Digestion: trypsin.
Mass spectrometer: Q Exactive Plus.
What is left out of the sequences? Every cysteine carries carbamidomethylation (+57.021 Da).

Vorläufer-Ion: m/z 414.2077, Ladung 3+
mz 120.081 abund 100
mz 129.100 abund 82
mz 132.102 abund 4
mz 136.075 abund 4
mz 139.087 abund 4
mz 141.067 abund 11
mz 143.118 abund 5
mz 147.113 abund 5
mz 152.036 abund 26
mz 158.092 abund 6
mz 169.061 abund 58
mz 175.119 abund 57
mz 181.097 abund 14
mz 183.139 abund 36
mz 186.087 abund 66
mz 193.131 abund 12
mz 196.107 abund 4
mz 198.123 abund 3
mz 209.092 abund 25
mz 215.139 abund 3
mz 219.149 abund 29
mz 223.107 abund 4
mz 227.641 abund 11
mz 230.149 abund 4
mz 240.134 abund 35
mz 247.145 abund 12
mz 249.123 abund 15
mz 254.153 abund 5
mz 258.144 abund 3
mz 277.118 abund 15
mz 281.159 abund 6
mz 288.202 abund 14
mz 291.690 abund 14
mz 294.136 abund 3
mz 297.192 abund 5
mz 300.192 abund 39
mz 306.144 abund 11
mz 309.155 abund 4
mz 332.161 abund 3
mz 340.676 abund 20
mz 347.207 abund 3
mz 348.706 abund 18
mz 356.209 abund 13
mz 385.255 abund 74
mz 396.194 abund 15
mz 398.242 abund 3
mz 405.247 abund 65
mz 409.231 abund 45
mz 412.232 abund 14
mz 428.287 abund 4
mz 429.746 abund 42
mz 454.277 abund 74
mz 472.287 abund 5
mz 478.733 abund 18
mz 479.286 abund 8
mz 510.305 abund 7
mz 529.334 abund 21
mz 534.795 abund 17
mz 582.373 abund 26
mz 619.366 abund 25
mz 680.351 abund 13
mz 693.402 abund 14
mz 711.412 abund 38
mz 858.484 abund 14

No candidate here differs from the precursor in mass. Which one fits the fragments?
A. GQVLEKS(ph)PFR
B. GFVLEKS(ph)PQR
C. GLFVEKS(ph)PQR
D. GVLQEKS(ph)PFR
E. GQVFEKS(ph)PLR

Pick E, GQVFEKS(ph)PLR.

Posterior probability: 99%
Fragment ions:
mz,ion
120.081,imm. F
158.092,a(2)
169.061,b(2)-NH3
175.119,y(1)
186.087,b(2)
193.131,y(3)^2
219.149,internal-VF-CO
227.641,y(4)-H3PO4^2
230.149,internal-EK-CO
240.134,internal-EK-H2O
247.145,internal-VF
249.123,internal-FE-CO
258.144,internal-EK
277.118,internal-FE
288.202,y(2)
291.690,y(5)-H3PO4^2
332.161,y(5)-NH3^2
340.676,y(5)^2
356.209,y(6)-H3PO4^2
385.255,y(3)
396.194,y(6)-H2O^2
429.746,y(7)-H3PO4^2
454.277,y(4)-H3PO4
478.733,y(7)^2
582.373,y(5)-H3PO4
680.351,y(5)
711.412,y(6)-H3PO4
858.484,y(7)-H3PO4